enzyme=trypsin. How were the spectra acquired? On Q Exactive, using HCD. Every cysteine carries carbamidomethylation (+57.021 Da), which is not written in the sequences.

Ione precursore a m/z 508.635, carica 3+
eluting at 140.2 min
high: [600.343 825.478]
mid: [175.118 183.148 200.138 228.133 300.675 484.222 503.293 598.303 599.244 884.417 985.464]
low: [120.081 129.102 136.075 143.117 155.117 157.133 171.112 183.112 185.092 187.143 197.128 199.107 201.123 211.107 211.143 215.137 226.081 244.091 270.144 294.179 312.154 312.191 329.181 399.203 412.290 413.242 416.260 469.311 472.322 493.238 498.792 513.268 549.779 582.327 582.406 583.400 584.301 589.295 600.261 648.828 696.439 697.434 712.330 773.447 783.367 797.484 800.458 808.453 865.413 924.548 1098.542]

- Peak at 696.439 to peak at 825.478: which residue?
  Between the peaks lies a gap of 129.039, matching glutamate (E), for which the residue mass is 129.043.

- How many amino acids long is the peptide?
  Residues: 15.

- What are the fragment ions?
  y1 +R 175.118
y4 +GLA 416.260
y5 +S 503.293
y6 +P 600.343
y6²⁺ 300.675
b4 412.290
b5 +G 469.311
b7 +IN 696.439
b8 +E 825.478
b8²⁺ 413.242
b9 +V 924.548
y6-H2O 582.327
b8-NH3 808.453
a8 797.484
AV-CO internal 143.117
AV internal 171.112
PS internal 185.092
VP internal 197.128
IN-CO internal 200.138
NE-H2O internal 226.081
IN internal 228.133
NE internal 244.091
SGLA internal 329.181

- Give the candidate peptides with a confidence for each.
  {"KLAVGINEVPSGLAR": "confident, 98%"}

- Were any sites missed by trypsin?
  1 missed: after K1.